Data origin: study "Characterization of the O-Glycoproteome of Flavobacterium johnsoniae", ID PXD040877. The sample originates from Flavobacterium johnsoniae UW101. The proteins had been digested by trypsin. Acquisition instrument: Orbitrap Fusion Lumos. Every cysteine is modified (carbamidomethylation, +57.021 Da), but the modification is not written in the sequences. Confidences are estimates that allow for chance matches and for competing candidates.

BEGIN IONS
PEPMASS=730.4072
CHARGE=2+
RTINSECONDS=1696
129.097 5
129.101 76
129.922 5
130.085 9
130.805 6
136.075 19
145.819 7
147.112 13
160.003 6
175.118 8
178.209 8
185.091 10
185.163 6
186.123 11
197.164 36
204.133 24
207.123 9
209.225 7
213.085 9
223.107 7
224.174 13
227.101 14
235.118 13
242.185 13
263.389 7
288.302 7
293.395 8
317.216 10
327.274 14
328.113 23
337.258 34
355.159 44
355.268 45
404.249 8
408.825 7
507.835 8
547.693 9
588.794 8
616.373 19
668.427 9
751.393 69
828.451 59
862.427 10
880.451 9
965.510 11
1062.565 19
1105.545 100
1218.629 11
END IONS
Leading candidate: KLIPEQPSYSLGK (confidence 0.99)
Modifications: none | Elemental formula: C67H110N16O20 | Monoisotopic mass: 1458.8082 Da | Precursor error: -5.7 ppm | Source protein: DNA polymerase III, epsilon subunit (Fjoh_3451, A5FEB0) | Location: 119-131 | Neutral mass: 1458.800 Da | Residues whose order the peaks leave open: K1-L2, P4-Q6, P7-Y9
Marked peaks: 129.101 = y1-H2O, 130.085 = y1-NH3, 136.075 = immonium Y, 147.112 = y1, 185.091 = int(PS), 186.123 = y2-H2O, 204.133 = y2, 224.174 = b2-H2O, 227.101 = int(PE), 242.185 = b2, 317.216 = y3, 327.274 = a3, 337.258 = b3-H2O, 355.159 = int(PEQ), 355.268 = b3, 404.249 = y4, 751.393 = y7, 862.427 = y8-NH3, 1105.545 = y10, 1218.629 = y11